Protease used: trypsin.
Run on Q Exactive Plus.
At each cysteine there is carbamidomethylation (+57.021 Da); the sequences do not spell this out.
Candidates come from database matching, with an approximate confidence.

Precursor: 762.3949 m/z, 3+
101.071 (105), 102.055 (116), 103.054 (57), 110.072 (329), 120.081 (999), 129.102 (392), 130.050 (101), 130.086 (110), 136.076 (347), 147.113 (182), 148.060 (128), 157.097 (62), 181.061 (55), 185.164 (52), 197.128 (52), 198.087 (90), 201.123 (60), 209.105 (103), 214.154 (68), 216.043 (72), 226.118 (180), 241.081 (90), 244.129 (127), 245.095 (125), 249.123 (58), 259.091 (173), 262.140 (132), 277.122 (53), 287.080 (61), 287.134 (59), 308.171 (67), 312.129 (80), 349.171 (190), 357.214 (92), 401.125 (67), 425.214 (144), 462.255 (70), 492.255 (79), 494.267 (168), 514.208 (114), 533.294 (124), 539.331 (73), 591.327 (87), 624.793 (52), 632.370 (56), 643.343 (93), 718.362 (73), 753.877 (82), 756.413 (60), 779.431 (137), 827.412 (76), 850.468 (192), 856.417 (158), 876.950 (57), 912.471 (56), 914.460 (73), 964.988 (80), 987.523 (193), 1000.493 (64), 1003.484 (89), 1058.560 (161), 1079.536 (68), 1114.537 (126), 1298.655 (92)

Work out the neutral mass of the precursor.
(m/z − 1.00728) × 3 = 2284.163 Da.

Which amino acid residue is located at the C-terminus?
Lysine, K.

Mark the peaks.
y1 147.113, y2 262.140, y3 349.171, y4 462.255, y5 533.294, y7 779.431, y8 850.468, y9 987.523, y9 2+ 494.267, y10 1058.560, y17 2+ 914.460, y18 2+ 964.988, b2 244.129, b3 357.214, b6 643.343, b9 1000.493, b10 1114.537, b12 1298.655, b13 2+ 718.362, b14 2+ 753.877, b15 2+ 827.412, b16 2+ 876.950, b17 2+ 912.471, y1-H2O 129.102, y1-NH3 130.086, y6-NH3 2+ 308.171, b2-H2O 226.118, int LS 201.123, int AH 209.105, int TGQ 287.134, Imm-Q 101.071, Imm-E 102.055, Imm-H 110.072, Imm-F 120.081

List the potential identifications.
KDITGQLEDNIAHAFVALSDK
Confidence: 99%

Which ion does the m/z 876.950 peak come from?
m/z 876.950 is b16 2+: the first 16 residues (KDITGQLEDNIAHAFV), charge 2+.